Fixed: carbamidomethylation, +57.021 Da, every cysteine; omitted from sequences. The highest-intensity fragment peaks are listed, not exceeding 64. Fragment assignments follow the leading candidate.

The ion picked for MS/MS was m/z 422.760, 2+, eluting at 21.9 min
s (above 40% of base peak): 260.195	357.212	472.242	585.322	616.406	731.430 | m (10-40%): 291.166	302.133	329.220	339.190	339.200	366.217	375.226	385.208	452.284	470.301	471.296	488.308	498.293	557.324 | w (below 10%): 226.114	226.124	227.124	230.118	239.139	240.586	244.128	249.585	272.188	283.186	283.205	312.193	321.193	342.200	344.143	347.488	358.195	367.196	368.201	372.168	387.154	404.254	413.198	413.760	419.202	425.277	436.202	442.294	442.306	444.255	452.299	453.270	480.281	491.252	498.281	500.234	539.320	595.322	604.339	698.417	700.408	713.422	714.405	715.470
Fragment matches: b5 at 585.32 | y6 at 731.43 | internal DKLD at 472.24 | b3 at 357.21 | y2 at 260.20 | y5 at 616.41 | y4 at 488.31 | b3-H2O at 339.20 | y3 at 375.23 | y6++ at 366.22 | b4 at 470.30 | b4-H2O at 452.28 | a3 at 329.22 | y6-H2O at 713.42 | a4 at 442.31 | y6-NH3 at 714.41 | b4-NH3 at 453.27 | internal DK at 244.13 | prec-H2O++ at 413.76 | y3-NH3 at 358.20 | internal LDI at 342.20 | b6 at 698.42
Best candidate: LDKLDIK
Match probability: 0.99
Modified residues: none | Matched intensity: 71% | Backbone bonds with an ion: 6 of 6 | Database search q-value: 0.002 | Protein's organism: Caulobacter vibrioides | Observed mass: 843.505 Da | Peptide ends: one end was not made by the enzyme | Residues the ladder does not order: none

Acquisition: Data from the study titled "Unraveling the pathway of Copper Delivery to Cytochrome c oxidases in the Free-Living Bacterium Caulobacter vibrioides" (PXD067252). The material is from Caulobacter vibrioides NA1000. Conditions of this sample: strain: NA1000; material: whole cells. Digestion was done with trypsin. Measurements were performed with timsTOF Pro as the instrument.